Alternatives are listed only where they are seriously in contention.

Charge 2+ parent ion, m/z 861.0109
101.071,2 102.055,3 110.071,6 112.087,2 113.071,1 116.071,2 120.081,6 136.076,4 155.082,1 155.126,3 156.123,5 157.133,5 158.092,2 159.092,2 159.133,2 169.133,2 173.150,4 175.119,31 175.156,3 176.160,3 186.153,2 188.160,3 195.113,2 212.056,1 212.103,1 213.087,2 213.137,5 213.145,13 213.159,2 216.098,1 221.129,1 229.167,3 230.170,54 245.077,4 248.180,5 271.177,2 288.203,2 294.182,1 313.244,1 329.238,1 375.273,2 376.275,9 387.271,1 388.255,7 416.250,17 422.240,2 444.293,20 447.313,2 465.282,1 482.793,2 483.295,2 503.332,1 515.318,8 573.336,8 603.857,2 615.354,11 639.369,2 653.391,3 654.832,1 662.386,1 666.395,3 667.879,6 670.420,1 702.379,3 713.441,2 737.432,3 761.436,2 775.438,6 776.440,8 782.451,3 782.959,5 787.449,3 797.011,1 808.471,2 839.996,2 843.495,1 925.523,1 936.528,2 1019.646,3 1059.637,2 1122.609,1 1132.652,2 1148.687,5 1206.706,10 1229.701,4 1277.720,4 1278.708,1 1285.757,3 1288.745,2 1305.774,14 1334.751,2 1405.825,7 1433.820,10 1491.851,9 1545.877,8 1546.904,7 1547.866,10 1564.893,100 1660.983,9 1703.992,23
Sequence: [TMT6plex]-WVFK[TMT6plex]EEGVLR
Estimated probability: 99%
Next best: nothing close
Elemental formula: C76[13C]8H131N17[15N]2O19
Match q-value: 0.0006
Source protein: Dolichyl-diphosphooligosaccharide--protein glycosyltransferase 48 kDa subunit (DDOST, P39656)
Protein's organism: Homo sapiens
Measured neutral mass: 1720.007 Da
Order not shown by the fragments: none
Assignments: 175.12: y1; 288.20: y2; 387.27: y3; 444.29: y4; 573.34: y5; 702.38: y6; 1059.64: y7; 1206.71: y8; 603.86: y8²⁺; 1305.77: y9; 653.39: y9²⁺; 416.25: b1; 515.32: b2; 662.39: b3; 1019.65: b4; 1148.69: b5; 1277.72: b6; 639.37: b6²⁺; 1334.75: b7; 667.88: b7²⁺; 1433.82: b8; 1546.90: b9; 158.09: y1-NH3; 271.18: y2-NH3; 1288.75: y9-NH3; 388.26: a1; 1405.83: a8; 102.06: imm E; 112.09: imm R-NH3; 120.08: imm F; 159.09: imm W; 230.17: whole tag

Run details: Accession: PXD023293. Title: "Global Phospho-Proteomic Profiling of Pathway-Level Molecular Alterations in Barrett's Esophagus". The sample is from Homo sapiens. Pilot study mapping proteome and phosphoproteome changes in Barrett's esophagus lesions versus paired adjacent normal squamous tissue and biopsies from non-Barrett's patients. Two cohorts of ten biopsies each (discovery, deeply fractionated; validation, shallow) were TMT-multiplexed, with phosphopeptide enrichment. Recorded for this sample: material: esophageal biopsy; multiplexed: Barrett's esophagus, paired adjacent normal and non-Barrett's control biopsies. The peptides result from digestion with trypsin. The spectra were recorded on Q Exactive HF-X. Note that fragments of known charge are reported as if singly charged.